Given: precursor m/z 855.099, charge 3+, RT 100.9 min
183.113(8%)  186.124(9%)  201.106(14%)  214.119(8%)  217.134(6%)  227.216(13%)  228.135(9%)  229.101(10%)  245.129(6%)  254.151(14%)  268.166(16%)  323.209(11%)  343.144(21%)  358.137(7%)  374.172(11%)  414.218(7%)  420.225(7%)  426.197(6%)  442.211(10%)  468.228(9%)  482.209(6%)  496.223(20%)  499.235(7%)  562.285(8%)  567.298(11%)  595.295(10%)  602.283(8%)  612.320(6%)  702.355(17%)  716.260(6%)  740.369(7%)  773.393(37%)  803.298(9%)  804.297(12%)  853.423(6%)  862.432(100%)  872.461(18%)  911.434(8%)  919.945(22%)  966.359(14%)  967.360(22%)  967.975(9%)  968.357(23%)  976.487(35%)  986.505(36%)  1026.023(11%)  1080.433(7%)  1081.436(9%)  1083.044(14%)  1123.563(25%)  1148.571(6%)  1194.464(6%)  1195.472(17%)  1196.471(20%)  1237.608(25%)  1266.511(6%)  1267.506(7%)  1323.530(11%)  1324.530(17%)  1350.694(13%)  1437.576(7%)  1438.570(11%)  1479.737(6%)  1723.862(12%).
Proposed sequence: LGPMNVLDPFELNHNVAGNLNER, secure, 99%
Monoisotopic mass: 2562.2649 Da
Explained intensity: 64%
Protein: Speckle targeted PIP5K1A-regulated poly(A) polymerase (tut1, Q4KMD7)
Location: 482-504
Organism: Danio rerio
Measured neutral mass: 2562.275 Da
Residues the ladder does not order: L1-P3, P9-F10, G18-R23
Peaks accounted for: 186.124 = internal NV-CO | 201.106 = internal PM-CO | 214.119 = internal NV | 217.134 = internal PF-CO | 228.135 = internal LN | 229.101 = internal PM | 245.129 = internal PF | 268.166 = b3 | 343.144 = internal PMN | 374.172 = internal PFE | 442.211 = internal PMNV | 496.223 = b5-NH3 | 562.285 = y10²⁺ | 595.295 = b6-NH3 | 612.320 = b6 | 702.355 = y6 | 740.369 = y13²⁺ | 773.393 = y7 | 853.423 = y15-H2O²⁺ | 862.432 = y15²⁺ | 872.461 = y8 | 911.434 = y16-NH3²⁺ | 919.945 = y16²⁺ | 967.975 = y17-NH3²⁺ | 976.487 = y17²⁺ | 986.505 = y9 | 1026.023 = y18²⁺ | 1083.044 = y19²⁺ | 1123.563 = y10 | 1148.571 = y20²⁺ | 1237.608 = y11 | 1350.694 = y12 | 1479.737 = y13 | 1723.862 = y15

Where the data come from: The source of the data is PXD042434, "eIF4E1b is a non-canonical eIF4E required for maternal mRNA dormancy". The sample under study is from Danio rerio. The digest was prepared with trypsin. Precursors were fragmented using HCD.